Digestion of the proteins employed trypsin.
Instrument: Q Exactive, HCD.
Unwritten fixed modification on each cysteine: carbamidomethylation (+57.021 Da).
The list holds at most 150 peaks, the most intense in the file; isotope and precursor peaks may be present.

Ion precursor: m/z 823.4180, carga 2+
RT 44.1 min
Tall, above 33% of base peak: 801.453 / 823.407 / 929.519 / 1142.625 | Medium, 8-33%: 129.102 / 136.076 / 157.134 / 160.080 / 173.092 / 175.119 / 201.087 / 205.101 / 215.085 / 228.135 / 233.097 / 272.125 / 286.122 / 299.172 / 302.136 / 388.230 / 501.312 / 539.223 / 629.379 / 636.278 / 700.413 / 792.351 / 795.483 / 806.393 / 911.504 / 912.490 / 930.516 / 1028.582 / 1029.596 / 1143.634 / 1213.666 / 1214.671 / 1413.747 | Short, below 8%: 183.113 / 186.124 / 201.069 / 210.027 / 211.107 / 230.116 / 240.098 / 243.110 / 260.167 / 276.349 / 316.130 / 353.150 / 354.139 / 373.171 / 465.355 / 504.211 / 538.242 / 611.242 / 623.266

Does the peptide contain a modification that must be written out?
The answer is no.

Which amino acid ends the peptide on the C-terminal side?
R = arginine.

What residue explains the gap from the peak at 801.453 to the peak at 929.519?
Spacing 128.066 -> glutamine (Q), residue mass 128.059.

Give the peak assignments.
175.119 y1 +R | 388.230 y3 +NV | 501.312 y4 +I | 629.379 y5 +Q | 700.413 y6 +A | 801.453 y7 +T | 929.519 y8 +Q | 1028.582 y9 +V | 1142.625 y10 +N | 1213.666 y11 +A | 1413.747 y13 +AE | 233.097 b2 +MT | 504.211 b5 +AEA | 911.504 y8-H2O | 912.490 y8-NH3 | 215.085 b2-H2O | 286.122 b3-H2O | 205.101 a2 | 173.092 TA internal | 201.087 AE internal | 228.135 VQ internal | 230.116 QT internal | 272.125 AEA internal | 302.136 TAE internal | 373.171 TAEA internal | 930.516 y8 13C | 1143.634 y10 13C | 1214.671 y11 13C

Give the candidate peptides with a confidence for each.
{"MTAEANVQTAQINVR": "99%"}

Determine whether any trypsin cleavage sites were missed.
The peptide contains none.